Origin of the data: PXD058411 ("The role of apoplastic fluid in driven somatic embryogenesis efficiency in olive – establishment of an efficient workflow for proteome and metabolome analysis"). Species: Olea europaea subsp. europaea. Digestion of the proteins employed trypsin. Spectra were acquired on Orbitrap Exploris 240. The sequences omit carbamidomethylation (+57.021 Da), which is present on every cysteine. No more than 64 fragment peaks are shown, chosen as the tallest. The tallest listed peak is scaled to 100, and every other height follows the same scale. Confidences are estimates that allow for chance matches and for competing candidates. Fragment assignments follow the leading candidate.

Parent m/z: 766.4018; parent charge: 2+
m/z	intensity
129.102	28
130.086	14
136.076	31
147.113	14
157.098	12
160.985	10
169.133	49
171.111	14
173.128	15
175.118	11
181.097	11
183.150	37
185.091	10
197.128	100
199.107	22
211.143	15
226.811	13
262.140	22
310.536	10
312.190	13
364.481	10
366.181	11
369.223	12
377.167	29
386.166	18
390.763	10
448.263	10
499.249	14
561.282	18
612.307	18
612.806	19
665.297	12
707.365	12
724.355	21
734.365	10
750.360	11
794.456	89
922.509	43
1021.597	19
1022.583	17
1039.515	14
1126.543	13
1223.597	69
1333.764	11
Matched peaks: 197.128 is b(2)+; 169.133 is a(2)+; 136.076 is imm. Y; 377.167 is y(3)+; 129.102 is y(1)-H2O+; 262.140 is y(2)+; 724.355 is y(6)+; 386.166 is PSSN internal; 147.113 is y(1)+; 499.249 is PSSNI internal; 130.086 is y(1)-NH3+
Ranking:
- VPIPSSNIYAIN[+0.9840]DK (prob. 85%)
Chemical formula: C69H110N16O23 | Matched intensity: 35% | Backbone bonds with an ion: 5 of 13 | Precursor neutral mass: 1530.789 Da